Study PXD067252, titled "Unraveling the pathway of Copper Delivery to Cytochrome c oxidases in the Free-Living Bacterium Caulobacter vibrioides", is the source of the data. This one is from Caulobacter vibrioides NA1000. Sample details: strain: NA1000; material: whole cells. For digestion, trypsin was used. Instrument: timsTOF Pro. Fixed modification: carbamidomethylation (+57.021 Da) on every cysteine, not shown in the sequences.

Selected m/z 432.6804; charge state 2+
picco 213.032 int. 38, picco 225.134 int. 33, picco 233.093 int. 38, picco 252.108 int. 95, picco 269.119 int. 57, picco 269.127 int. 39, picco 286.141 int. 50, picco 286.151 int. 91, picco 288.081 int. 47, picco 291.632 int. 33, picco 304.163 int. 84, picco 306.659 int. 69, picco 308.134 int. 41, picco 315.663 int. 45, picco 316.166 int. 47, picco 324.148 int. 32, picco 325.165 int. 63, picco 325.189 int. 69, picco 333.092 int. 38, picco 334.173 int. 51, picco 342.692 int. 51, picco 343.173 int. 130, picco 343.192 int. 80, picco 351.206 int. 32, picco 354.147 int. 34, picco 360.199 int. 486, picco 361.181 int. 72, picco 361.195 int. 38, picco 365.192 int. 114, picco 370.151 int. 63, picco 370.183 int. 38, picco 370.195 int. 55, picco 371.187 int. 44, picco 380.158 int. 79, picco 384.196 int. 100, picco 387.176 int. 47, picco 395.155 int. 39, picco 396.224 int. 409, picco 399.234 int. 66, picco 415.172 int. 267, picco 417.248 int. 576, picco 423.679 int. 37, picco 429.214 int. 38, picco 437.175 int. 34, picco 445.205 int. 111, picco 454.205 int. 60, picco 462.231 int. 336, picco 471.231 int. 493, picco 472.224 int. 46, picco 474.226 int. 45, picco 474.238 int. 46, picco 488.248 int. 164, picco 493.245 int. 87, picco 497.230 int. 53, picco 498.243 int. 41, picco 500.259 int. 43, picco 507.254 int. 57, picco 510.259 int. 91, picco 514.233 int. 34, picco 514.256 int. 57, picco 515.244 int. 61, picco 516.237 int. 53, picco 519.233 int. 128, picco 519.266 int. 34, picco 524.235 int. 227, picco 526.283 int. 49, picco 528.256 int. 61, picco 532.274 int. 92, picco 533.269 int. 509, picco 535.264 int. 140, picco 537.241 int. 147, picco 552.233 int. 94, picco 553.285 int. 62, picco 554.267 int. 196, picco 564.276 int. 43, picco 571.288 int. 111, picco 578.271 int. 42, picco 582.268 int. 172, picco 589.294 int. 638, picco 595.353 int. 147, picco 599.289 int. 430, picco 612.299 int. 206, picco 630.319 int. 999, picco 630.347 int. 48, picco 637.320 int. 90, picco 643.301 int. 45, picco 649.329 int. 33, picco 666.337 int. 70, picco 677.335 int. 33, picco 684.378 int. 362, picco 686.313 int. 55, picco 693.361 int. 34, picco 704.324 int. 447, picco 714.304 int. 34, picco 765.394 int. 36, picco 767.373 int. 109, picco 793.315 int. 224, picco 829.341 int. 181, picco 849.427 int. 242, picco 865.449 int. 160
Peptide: CDGDLER
How sure: 0.99
Modified residues: only the fixed ones
Molecular formula: C32H53N11O15S
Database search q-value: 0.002
Taxon: Caulobacter vibrioides
Measured neutral mass: 863.346 Da
Residues whose order the peaks leave open: E6-R7
Peaks accounted for:
286.151 → y2-H2O
304.163 → y2
333.092 → b3
399.234 → y3-H2O
417.248 → y3
423.679 → precursor-H2O++
515.244 → y4-NH3
532.274 → y4
571.288 → y5-H2O
589.294 → y5
686.313 → y6-H2O
704.324 → y6